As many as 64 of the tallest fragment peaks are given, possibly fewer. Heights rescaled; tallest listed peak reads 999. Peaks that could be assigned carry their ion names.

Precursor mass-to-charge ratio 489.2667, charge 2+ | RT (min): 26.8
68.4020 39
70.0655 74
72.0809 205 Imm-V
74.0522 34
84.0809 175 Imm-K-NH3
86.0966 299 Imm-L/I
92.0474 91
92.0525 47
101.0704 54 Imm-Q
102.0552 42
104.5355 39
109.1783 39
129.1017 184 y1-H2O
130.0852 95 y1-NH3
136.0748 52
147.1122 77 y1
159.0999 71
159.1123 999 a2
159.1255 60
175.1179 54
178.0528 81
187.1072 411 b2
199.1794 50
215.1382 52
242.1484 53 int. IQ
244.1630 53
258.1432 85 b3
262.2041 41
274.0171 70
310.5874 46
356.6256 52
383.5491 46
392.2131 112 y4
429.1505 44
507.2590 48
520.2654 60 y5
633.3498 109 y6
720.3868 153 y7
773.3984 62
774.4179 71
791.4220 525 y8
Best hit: SVASIQTGSK
Match confidence: high, 99%
Modifications: none; Monoisotopic mass: 976.5189 Da; Matched intensity: 73%; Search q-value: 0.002; Observed mass: 976.519 Da

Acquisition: Digestion protease: trypsin. Data were collected with HCD fragmentation on Q Exactive.